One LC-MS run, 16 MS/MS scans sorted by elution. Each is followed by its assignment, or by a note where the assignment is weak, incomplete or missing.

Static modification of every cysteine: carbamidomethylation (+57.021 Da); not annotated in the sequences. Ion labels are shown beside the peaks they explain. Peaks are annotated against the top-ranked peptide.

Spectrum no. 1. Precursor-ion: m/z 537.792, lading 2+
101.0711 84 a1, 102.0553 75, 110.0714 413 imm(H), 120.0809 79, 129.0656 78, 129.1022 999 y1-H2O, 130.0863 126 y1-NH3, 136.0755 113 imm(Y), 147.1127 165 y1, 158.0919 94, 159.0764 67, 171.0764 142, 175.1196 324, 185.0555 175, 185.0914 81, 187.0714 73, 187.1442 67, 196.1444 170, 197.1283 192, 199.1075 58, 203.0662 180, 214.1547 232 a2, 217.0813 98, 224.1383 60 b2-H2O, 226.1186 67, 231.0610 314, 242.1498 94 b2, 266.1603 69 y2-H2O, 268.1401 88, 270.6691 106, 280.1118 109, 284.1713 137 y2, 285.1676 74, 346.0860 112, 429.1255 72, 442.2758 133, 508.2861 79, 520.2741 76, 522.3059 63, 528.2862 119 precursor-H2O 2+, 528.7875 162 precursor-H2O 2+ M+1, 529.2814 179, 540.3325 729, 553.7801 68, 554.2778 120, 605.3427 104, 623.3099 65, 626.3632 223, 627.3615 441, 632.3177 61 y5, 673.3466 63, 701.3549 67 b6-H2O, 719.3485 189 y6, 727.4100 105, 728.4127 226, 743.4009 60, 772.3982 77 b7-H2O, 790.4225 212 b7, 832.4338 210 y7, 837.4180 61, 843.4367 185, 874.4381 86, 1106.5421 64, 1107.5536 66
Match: QILSNYAHK selected as M+1 (99%)
Molecular formula: C48H76N14O14 | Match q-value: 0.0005

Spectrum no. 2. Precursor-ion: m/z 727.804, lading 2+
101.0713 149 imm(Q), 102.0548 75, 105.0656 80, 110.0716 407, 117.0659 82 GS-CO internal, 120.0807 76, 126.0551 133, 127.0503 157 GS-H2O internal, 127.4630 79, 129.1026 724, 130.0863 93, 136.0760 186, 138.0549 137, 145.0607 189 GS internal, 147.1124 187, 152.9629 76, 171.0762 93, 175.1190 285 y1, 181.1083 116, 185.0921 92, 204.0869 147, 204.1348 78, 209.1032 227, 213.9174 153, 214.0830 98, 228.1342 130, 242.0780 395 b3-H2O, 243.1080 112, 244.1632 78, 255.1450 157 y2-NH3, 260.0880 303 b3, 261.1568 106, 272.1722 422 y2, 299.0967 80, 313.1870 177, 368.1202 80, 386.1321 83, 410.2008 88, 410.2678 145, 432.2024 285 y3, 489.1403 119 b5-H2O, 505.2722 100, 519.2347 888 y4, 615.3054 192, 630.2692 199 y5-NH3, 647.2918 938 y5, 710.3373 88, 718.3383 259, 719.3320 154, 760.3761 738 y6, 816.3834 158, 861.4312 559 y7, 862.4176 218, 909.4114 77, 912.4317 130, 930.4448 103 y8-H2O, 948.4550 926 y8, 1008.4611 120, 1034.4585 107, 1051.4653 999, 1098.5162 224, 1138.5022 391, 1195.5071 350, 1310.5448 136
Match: SDGSCSTLQSCPR (95%); alternatively SGDSCSTLQSCPR (5%)
Molecular formula: C54H91N19O24S2 | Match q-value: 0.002 | Peptide ends: one end was not made by the enzyme

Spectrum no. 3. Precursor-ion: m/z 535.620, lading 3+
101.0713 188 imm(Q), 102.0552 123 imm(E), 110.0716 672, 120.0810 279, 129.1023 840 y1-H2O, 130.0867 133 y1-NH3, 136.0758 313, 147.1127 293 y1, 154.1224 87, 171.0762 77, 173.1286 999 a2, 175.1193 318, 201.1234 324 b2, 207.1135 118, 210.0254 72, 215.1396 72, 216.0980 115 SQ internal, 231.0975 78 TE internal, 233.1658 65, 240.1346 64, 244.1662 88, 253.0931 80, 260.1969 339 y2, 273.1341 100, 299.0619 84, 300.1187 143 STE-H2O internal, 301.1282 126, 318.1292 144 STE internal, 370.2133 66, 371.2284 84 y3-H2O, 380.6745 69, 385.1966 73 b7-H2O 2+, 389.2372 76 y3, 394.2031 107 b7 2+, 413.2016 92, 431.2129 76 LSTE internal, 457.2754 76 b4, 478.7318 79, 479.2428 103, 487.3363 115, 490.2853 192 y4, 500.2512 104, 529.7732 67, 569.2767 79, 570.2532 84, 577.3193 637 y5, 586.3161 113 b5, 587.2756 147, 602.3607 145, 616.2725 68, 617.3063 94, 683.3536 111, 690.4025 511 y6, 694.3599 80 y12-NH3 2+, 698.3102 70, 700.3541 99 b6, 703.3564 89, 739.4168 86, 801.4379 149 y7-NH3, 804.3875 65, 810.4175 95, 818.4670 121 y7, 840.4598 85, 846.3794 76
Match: SLKQENSQLSTELK (99%)
Molecular formula: C67H117N19O26 | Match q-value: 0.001 | Peptide ends: one end was not made by the enzyme

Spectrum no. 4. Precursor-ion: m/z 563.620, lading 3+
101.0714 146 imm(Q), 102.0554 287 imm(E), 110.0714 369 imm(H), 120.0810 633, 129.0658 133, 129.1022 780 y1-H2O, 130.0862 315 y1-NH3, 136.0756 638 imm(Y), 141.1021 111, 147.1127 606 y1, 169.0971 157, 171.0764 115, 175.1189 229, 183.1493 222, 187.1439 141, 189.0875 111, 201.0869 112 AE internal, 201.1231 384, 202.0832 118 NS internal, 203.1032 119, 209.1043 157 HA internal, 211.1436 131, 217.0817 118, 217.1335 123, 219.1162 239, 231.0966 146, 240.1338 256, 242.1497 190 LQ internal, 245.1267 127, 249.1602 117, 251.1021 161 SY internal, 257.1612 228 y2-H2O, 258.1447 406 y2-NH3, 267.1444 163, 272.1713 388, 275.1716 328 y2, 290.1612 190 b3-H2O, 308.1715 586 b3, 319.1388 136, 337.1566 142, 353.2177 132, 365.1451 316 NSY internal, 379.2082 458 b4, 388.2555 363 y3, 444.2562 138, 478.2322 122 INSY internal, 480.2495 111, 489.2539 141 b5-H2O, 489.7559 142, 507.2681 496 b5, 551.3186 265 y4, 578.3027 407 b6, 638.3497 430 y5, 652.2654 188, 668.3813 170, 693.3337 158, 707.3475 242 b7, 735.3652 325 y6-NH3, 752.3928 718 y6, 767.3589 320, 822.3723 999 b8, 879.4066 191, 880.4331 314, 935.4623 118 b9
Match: GLHAQAEDINSYLQK selected as M+2 (99%)
Molecular formula: C73H115N21O25 | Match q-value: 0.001

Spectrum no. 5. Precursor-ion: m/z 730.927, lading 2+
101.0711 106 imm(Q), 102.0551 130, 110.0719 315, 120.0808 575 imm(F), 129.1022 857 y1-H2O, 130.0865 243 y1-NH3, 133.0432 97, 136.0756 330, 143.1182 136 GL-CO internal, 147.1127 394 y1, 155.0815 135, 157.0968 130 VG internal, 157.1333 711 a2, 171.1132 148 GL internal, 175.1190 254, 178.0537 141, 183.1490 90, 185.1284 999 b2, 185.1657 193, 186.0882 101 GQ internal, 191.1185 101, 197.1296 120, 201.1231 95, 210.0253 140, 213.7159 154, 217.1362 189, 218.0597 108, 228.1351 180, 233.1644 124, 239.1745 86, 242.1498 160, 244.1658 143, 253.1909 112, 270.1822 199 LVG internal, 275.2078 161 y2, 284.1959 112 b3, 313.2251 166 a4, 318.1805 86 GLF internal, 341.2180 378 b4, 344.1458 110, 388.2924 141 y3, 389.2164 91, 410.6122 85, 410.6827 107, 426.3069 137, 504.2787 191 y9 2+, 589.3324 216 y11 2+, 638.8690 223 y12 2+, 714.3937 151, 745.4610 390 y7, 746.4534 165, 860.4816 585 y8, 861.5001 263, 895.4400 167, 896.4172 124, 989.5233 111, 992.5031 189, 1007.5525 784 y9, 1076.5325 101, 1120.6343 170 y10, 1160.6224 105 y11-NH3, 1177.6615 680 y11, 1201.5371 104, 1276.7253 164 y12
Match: ALVGLFN(deam)GQTALKK (98%)
Molecular formula: C67H113N17O19 | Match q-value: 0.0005

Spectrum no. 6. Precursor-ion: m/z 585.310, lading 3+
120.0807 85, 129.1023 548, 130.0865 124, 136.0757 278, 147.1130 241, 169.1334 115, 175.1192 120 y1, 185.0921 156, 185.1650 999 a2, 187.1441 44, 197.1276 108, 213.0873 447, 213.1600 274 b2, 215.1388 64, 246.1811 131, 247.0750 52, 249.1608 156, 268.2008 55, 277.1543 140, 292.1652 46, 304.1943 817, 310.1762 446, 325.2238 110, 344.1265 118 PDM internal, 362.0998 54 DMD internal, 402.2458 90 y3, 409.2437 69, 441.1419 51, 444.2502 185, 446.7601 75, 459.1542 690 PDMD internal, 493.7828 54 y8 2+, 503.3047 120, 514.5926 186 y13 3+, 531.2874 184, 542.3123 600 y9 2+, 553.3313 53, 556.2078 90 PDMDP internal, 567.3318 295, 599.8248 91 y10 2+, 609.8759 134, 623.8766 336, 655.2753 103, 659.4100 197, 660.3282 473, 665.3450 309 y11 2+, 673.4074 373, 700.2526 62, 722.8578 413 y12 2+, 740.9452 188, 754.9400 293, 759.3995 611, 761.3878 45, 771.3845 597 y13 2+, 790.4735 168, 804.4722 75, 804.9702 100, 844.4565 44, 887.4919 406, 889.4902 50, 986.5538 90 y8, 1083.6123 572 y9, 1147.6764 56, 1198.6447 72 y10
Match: LVPDMDPAE(me)VE(me)KQVR (65%); alternatively LVPDMDPAE(me)VEK(me)QVR (25%)

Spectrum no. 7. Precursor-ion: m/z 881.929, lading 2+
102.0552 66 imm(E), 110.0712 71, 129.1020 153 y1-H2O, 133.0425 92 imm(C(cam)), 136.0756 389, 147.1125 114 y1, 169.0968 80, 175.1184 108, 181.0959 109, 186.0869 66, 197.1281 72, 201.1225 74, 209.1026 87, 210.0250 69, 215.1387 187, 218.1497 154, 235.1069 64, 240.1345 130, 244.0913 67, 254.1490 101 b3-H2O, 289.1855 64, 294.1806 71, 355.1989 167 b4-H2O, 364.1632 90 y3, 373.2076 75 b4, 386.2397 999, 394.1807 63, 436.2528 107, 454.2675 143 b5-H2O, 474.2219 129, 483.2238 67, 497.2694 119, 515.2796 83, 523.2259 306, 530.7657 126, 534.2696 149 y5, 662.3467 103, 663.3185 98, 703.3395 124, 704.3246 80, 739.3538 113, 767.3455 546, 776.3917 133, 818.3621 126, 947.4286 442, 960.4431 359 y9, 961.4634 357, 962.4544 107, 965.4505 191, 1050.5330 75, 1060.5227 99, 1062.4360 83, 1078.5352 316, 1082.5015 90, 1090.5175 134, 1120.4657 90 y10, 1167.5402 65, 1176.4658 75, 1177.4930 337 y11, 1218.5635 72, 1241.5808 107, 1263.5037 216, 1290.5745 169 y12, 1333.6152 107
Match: GTLTVLGCPAEEGLCGK selected as M+1 (99%)
Molecular formula: C73H124N20O26S2 | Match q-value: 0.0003

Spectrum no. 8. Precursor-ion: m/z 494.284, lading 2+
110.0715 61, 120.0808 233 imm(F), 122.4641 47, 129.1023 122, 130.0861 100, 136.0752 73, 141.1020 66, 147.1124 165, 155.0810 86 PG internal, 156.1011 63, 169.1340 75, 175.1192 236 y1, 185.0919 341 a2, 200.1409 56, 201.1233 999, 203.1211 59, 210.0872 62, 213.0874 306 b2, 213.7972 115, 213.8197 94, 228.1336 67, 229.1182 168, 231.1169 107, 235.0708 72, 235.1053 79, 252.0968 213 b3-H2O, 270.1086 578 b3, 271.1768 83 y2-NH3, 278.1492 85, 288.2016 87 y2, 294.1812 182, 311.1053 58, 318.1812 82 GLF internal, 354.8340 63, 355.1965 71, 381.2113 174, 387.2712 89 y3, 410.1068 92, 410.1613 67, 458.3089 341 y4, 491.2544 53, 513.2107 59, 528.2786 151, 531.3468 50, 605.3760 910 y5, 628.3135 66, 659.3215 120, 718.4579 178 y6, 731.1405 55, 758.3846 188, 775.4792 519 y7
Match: DPGLFAVLR (99%)
Molecular formula: C46H74N12O12 | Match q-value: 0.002 | Peptide ends: one end was not made by the enzyme

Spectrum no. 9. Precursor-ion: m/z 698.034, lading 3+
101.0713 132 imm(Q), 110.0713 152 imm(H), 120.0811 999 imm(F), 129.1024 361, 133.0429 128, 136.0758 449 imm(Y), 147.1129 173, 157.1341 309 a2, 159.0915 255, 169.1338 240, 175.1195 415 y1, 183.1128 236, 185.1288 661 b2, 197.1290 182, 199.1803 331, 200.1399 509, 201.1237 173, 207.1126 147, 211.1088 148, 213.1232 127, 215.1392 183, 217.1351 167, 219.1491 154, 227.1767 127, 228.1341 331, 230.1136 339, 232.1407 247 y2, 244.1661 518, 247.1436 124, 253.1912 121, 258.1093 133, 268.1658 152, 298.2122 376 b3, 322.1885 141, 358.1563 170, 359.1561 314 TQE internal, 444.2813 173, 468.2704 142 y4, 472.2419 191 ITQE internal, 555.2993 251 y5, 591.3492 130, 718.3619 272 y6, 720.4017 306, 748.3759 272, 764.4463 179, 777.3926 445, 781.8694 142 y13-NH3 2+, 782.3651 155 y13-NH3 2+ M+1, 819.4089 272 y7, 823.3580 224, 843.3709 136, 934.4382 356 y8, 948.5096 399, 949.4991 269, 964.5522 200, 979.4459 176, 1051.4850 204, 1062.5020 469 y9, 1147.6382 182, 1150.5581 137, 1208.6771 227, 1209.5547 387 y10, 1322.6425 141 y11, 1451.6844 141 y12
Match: LAIITQELFQDTYSHVGR selected as M+1 (99%)
Molecular formula: C94H147N25O29 | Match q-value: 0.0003

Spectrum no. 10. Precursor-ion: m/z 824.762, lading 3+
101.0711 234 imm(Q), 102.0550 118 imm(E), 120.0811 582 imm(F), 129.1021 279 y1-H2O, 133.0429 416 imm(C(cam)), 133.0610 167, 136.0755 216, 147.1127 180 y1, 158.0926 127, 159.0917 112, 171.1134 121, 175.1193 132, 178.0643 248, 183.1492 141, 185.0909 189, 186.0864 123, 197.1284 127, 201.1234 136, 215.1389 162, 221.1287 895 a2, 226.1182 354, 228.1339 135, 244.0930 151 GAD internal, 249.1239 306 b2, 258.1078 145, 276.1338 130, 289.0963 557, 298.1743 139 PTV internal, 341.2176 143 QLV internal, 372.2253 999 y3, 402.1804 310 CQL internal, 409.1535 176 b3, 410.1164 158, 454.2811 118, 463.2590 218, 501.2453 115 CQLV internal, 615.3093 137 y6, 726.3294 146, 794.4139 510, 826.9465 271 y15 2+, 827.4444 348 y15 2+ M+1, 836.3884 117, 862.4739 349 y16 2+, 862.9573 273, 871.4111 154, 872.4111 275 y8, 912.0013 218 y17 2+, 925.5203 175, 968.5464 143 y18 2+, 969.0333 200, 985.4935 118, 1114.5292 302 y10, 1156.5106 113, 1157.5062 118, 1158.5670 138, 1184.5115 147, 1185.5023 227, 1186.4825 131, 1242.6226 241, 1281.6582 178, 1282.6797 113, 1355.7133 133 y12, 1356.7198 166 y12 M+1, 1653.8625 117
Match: TFCQLVAPTVVK(me)E(me)VEQGADPQK (40%); alternatively TFCQLVAPTVVK(me)EVE(me)QGADPQK (25%)

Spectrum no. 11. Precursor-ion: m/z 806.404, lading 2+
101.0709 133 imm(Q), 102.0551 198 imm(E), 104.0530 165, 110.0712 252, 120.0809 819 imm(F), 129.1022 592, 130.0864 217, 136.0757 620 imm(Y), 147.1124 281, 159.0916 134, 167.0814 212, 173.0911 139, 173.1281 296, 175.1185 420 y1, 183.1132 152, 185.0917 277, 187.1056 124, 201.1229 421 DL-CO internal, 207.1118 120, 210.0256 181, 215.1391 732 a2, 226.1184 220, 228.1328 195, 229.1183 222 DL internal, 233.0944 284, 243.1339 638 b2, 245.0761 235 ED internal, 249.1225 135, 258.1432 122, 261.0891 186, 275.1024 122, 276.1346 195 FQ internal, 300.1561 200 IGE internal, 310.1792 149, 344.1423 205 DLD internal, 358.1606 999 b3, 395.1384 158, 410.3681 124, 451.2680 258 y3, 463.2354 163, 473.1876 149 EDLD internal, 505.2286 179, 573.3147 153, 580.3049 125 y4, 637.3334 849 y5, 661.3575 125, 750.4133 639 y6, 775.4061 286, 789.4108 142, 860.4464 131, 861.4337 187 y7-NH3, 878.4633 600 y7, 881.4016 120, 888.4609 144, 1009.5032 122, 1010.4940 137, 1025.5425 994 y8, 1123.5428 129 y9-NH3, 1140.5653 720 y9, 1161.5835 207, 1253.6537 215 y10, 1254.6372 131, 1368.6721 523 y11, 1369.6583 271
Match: LEDLDFQIGELYR selected as M+1 (99%)
Molecular formula: C73H111N17O24 | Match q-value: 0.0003

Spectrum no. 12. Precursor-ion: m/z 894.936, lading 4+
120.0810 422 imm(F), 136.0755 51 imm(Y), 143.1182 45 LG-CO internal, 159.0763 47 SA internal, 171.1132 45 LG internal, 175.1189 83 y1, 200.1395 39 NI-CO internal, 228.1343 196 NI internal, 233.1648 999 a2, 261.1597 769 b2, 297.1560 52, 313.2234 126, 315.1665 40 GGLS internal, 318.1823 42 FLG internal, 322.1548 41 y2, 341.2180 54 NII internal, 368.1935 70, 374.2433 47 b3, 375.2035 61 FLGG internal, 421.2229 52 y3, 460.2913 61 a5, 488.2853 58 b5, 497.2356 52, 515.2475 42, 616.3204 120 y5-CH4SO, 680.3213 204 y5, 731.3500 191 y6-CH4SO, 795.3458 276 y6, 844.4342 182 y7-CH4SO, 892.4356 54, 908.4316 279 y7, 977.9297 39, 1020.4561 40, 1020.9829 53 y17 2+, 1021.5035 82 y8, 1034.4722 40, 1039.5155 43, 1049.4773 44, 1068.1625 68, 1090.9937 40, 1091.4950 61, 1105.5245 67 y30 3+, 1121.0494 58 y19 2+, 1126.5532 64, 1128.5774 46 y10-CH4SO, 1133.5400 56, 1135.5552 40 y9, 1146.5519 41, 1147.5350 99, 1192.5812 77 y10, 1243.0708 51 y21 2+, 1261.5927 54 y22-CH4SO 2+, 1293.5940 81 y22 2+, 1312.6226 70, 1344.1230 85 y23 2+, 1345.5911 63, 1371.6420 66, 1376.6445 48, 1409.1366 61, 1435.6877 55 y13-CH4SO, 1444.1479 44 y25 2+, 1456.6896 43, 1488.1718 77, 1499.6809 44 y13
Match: IFLGGLSAETTEDSIKEHFGSYGNIIDCVVM(ox)R selected as M+2 (99%)
Molecular formula: C156H244N40O52S2 | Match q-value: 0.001

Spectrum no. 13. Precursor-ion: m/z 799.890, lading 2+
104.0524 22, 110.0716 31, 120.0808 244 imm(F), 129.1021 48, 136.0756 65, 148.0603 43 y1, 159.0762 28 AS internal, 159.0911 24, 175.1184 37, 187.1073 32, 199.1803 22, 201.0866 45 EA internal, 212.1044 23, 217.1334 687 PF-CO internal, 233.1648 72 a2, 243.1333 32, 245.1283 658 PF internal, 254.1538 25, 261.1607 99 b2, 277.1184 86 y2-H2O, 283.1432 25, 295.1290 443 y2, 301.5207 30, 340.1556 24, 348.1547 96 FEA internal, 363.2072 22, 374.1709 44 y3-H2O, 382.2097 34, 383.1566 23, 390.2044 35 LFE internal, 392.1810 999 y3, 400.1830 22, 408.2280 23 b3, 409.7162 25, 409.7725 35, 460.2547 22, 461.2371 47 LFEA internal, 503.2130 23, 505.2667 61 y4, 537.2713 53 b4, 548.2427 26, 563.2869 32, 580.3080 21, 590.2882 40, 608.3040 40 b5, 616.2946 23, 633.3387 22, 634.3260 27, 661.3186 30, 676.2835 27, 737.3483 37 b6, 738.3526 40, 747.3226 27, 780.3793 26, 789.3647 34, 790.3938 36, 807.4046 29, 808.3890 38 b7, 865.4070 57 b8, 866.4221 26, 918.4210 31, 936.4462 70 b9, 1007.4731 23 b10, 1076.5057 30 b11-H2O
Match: FLFEAEAGAASIPFE (99%)
Molecular formula: C76H107N15O23 | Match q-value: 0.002 | Peptide ends: one end was not made by the enzyme

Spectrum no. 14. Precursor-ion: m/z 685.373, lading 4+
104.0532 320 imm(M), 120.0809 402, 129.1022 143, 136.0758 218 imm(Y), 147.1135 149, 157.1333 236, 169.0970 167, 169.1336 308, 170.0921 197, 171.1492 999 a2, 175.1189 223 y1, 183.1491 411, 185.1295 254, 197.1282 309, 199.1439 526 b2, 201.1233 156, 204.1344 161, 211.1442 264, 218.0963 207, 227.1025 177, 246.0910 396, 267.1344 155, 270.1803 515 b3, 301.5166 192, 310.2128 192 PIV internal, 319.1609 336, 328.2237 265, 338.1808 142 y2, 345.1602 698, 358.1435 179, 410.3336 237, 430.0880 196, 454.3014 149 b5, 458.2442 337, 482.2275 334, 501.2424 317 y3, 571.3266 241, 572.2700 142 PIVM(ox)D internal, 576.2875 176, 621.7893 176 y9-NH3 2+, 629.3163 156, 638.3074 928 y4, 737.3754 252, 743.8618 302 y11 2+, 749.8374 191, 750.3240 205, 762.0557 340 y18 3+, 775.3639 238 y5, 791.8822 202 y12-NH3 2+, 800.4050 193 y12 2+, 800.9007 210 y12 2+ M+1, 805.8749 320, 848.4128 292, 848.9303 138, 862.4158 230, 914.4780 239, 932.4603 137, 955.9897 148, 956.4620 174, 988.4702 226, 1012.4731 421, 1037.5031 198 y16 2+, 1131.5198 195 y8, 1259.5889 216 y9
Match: VVAIAPIVM(ox)DLLNLQENLHHYYR selected as M+1 (95%)
Molecular formula: C125H197N33O34S | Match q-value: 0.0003

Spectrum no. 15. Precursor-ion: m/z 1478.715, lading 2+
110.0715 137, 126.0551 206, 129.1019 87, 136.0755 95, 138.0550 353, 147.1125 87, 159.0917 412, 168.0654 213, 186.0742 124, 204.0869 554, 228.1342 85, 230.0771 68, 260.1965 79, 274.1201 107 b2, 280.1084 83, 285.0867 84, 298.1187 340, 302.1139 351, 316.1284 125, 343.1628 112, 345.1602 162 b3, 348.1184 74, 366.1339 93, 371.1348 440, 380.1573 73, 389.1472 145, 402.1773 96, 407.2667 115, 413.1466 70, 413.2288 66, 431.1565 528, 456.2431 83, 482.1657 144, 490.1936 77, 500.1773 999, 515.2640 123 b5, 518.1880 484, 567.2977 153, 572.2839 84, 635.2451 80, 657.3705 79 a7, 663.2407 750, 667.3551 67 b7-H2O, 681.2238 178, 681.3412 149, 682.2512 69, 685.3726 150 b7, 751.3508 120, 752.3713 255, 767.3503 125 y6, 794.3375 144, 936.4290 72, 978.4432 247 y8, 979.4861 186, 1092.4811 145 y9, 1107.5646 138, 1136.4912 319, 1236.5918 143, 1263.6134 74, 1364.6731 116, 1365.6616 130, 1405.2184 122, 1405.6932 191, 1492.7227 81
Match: LCAIGLGIPEESFTDLFNPNPCSTFR selected as M+1 (85%)
Molecular formula: C131H199N33O41S2 | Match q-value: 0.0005

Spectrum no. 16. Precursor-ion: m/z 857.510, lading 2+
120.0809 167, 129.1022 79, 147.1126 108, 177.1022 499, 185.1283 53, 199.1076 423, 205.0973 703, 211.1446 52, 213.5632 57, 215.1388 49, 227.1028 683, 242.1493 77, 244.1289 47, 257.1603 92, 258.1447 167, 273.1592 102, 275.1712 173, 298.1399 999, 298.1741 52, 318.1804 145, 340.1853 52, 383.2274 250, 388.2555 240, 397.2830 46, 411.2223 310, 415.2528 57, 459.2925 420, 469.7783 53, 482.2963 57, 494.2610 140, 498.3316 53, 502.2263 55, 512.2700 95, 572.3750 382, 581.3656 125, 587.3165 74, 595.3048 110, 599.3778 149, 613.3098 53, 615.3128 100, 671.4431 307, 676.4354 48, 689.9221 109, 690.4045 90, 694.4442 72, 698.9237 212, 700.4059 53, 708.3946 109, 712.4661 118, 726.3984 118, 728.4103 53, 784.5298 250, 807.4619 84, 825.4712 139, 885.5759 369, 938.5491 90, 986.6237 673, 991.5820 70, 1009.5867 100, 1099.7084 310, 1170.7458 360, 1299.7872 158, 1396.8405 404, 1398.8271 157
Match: unknown

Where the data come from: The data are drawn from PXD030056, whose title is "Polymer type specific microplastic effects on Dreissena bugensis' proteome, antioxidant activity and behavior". Species: Dreissena rostriformis bugensis. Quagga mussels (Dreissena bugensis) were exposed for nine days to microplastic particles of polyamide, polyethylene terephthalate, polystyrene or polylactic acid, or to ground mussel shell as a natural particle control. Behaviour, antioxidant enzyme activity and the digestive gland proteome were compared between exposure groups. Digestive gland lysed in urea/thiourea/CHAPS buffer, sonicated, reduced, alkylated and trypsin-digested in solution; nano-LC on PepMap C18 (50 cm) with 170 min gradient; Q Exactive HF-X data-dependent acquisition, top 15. Conditions of this sample: material: digestive gland. The protein sample was treated with trypsin for digestion. MS instrument: Q Exactive HF-X.